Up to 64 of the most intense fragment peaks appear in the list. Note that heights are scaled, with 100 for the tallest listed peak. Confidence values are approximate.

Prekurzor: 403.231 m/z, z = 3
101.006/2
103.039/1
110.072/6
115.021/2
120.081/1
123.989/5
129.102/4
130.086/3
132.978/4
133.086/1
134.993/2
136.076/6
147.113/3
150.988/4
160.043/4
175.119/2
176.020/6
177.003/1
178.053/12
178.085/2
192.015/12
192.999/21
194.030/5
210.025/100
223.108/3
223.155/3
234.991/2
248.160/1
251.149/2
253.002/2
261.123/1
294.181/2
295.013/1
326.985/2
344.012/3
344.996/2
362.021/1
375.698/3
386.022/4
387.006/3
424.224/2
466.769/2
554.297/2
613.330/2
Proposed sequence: HLLDRDPLTK (fairly confident)
Modified residues: none | Elemental formula: C53H90N16O16 | Monoisotopic mass: 1206.6721 Da | Matched intensity: 11% | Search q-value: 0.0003 | Observed mass: 1206.671 Da
Fragment ions:
  110.07 imm. H
  129.10 y(1)-H2O+
  130.09 y(1)-NH3+
  147.11 y(1)+
  223.16 a(2)+
  248.16 y(2)+
  251.15 b(2)+
  375.70 b(6)++
  424.22 b(7)++

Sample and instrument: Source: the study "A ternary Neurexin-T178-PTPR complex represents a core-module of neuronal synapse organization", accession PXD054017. Species in the dataset: Mus musculus and Rattus norvegicus. Protease for the digest: trypsin.